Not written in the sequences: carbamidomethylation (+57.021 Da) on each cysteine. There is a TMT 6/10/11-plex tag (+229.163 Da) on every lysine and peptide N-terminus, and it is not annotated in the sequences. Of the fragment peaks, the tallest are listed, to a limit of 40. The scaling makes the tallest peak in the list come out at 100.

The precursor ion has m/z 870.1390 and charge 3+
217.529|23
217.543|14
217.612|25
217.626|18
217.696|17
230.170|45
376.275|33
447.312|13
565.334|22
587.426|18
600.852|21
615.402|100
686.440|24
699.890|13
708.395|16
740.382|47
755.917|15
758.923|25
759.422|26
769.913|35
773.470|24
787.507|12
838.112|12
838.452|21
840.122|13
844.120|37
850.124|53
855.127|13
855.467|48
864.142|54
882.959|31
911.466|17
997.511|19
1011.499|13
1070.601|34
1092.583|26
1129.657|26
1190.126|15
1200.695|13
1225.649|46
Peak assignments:
  376.28 y1 +K
  447.31 y2 +A
  615.40 y4 +PA
  686.44 y5 +A
  773.47 y6 +S
  1092.58 y9 +PE(na)A
  740.38 y13^2+
  911.47 y17^2+
  1011.50 y19^2+ +AE
  587.43 b1 +K
  787.51 b3 +AE
  1129.66 b7
  565.33 b7^2+
  1200.70 b8 +A
  600.85 b8^2+
  708.40 b10^2+ +SQ
  758.92 b11^2+ +T
  882.96 b13^2+ +PE(na)
  997.51 b16^2+ +ASA
  699.89 b10-NH3^2+
  864.14 parent-H2O^3+
  230.17 whole tag
  759.42 b11^2+ M+1
ID: KAEAAAEASQTPEASAPAAK plus a sodium ion in place of a proton (+21.982 Da), site not determined
Estimated confidence: strong
From protein: Small ribosomal subunit protein uS2 (rpsB, A0A6P1ZKW0) | Taxon: Oceanidesulfovibrio marinus

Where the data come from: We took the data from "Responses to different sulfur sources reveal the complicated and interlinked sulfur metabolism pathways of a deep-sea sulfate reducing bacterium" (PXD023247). The specimen is from Oceanidesulfovibrio marinus. Experimental condition: run type: fraction series; strain: CS1; material: cells. For digestion, trypsin was used. Precursors were fragmented using HCD; instrument: Q Exactive Plus.